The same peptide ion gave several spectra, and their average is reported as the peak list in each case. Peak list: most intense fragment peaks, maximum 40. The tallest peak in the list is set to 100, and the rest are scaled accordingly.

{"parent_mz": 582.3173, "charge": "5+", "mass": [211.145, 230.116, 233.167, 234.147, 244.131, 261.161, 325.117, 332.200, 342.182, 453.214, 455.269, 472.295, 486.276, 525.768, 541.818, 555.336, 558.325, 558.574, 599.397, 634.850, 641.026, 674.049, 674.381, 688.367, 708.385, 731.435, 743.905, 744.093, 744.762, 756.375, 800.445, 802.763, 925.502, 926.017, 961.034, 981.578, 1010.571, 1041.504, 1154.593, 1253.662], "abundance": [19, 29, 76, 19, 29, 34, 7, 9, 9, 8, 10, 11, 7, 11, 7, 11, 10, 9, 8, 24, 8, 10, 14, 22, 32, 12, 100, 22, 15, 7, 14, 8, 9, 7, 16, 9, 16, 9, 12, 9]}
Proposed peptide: AVEGSSFPLVALLVRGDHELNEVKAEK
Estimated confidence: low, 60%
Identified fragments: 641.026 [y17+++], 674.049 [y18+++], 674.381 [y18+++ isotope], 744.093 [y20+++], 961.034 [y17++], 1010.571 [y18++]

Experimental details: The sample derives from Escherichia coli. Fragmentation method: HCD.